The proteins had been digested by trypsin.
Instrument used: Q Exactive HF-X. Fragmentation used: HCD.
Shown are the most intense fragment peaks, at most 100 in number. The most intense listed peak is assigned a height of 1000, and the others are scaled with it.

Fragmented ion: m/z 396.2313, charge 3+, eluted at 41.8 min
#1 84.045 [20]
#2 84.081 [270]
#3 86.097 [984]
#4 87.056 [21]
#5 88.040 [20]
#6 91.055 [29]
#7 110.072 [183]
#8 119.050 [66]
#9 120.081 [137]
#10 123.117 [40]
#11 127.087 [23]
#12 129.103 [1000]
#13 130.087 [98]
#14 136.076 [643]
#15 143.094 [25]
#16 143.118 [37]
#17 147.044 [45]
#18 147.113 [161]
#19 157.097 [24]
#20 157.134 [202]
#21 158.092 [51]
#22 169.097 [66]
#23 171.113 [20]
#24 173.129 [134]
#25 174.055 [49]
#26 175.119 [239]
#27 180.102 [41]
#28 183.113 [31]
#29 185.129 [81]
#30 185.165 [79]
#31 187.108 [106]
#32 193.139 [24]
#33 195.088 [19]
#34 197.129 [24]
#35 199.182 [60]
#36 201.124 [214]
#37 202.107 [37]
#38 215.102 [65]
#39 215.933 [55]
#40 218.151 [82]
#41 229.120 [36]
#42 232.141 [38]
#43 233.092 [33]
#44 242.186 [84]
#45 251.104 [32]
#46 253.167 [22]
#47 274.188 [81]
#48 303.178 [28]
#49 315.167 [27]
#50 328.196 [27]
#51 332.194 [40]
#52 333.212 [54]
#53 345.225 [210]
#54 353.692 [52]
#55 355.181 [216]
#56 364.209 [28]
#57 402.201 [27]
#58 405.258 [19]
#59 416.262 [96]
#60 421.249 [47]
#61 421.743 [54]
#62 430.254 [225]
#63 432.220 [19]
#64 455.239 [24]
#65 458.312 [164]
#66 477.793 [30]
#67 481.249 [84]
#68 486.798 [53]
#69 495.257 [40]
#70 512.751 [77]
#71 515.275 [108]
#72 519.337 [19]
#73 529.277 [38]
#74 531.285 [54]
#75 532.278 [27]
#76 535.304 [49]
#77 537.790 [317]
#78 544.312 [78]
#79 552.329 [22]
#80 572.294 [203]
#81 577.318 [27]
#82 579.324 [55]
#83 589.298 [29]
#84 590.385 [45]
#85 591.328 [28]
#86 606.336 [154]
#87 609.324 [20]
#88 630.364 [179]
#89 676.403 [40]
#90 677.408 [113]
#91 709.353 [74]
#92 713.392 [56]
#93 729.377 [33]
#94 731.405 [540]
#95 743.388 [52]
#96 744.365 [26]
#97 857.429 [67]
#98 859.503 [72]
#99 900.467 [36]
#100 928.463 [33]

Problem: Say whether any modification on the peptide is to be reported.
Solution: Negative.

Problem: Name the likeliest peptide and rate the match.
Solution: VDLKTGDIAVR (99%)

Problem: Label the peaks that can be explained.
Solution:
K-NH3 immonium	84.081
L/I immonium	86.097
D immonium	88.040
y1-NH3	158.092
y1	175.119
a2	187.108
b2	215.102
y2	274.188
y3-NH3	328.196
y3	345.225
internal KTGD	402.201
y8-H2O 2+	421.249
y8-NH3 2+	421.743
y8 2+	430.254
y4	458.312
y9-H2O 2+	477.793
y9 2+	486.798
y10-H2O 2+	535.304
y10 2+	544.312
y6	630.364
y7-H2O	713.392
b7	729.377
y7	731.405
y8	859.503

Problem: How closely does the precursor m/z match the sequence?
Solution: Theory gives m/z 396.2312; the error is then +0.3 ppm.

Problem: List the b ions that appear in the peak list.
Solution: b2 and b7.

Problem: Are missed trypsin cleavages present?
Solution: The chain stayed uncut after K4, which makes 1.

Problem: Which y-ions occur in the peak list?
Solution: y1, y2, y3, y4, y6, y7, y8, y9 and y10.